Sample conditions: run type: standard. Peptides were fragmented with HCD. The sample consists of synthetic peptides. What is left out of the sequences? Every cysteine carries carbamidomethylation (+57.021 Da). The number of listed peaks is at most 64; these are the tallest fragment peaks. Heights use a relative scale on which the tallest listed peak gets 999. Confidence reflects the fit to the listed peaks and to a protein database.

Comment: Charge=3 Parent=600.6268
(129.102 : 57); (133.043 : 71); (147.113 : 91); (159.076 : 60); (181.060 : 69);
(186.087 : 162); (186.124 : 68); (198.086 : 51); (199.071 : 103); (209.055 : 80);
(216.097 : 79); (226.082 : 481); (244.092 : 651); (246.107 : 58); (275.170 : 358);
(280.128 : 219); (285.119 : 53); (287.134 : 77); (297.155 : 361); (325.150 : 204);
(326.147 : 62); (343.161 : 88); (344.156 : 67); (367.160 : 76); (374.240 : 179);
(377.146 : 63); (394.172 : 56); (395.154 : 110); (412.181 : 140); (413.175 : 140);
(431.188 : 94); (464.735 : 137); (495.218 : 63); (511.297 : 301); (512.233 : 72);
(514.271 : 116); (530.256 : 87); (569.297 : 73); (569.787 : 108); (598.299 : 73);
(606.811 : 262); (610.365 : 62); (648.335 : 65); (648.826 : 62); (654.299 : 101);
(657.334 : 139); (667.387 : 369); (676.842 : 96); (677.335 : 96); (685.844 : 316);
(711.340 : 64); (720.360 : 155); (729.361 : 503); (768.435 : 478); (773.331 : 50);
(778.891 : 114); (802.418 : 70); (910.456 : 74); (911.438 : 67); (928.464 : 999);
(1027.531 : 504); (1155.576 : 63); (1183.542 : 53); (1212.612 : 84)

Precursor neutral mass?
A neutral mass of 1798.859 Da follows from (m/z − 1.00728) × 3.

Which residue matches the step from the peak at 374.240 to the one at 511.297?
The gap is 137.057, which matches histidine (H), residue mass 137.059.

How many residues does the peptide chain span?
It contains 18 residues.

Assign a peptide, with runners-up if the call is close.
ENVSGTGQVCTGVHVGAK, 99%

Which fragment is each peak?
y1-18 = 129.102, imm(C(cam)) = 133.043, y1 = 147.113, internal GT = 159.076, internal GQ = 186.087, a2 = 216.097, b2-18 = 226.082, b2 = 244.092, internal SGT = 246.107, y3 = 275.170, internal TGQ = 287.134, b3-18 = 325.150, b3 = 343.161, internal GTGQ = 344.156, y4 = 374.240, b4-18 = 412.181, y9^2+ = 464.735, y5 = 511.297, y10^2+ = 514.271, y11-18^2+ = 569.297, y11-17^2+ = 569.787, y12-17^2+ = 598.299, y12^2+ = 606.811, y6 = 610.365, y13-17^2+ = 648.826, y13^2+ = 657.334, y7 = 667.387, y14-18^2+ = 676.842, y14-17^2+ = 677.335, y14^2+ = 685.844, y15-18^2+ = 720.360, y15^2+ = 729.361, y8 = 768.435, y16^2+ = 778.891, y9-18 = 910.456, y9-17 = 911.438, y9 = 928.464, y10 = 1027.531, y12 = 1212.612

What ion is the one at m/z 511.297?
The peak at m/z 511.297 is assigned to y5, which represents the last 5 residues (HVGAK), charge 1+.